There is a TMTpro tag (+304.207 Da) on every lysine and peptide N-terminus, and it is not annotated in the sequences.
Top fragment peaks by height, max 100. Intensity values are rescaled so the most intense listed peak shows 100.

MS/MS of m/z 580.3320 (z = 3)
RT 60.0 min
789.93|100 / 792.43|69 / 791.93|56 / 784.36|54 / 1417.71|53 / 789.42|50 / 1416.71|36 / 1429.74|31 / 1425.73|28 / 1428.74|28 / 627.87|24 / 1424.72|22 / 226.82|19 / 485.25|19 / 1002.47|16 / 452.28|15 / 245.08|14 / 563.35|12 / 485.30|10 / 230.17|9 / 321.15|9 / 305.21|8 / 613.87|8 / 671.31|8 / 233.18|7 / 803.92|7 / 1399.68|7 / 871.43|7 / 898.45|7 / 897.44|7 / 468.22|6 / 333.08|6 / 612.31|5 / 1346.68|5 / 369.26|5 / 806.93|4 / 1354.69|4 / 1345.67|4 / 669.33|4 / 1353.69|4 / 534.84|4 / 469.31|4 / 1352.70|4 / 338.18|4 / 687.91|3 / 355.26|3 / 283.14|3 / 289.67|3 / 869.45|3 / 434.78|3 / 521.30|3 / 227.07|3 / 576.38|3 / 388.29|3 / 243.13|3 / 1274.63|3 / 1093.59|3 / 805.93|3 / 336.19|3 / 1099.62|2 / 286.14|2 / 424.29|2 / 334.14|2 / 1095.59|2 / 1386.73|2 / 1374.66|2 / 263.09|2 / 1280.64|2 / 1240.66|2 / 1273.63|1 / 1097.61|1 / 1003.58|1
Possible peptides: {"KMTVGEFYR": 0.90}
Chemical formula: C67[13C]14H129N15[15N]4O20S | Protein: Uncharacterized protein (Bd2058, Q6MLF3) | Position in protein: 66-74
Peak assignments: 627.87 -> b6++ | 485.25 -> y3 | 1002.47 -> y8 | 563.35 -> b5++ | 485.30 -> b3++ | 321.15 -> y2-NH3 | 305.21 -> tag ion | 671.31 -> y5 | 871.43 -> y7 | 468.22 -> y3-NH3 | 369.26 -> b1++ | 534.84 -> b4++ | 338.18 -> y2 | 434.78 -> b2++

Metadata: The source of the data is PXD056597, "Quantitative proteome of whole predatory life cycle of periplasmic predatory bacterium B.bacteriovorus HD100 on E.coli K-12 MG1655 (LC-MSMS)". The sample was sourced from Bdellovibrio bacteriovorus HD100. The proteins underwent trypsin digestion. MS instrument: Orbitrap Fusion Lumos.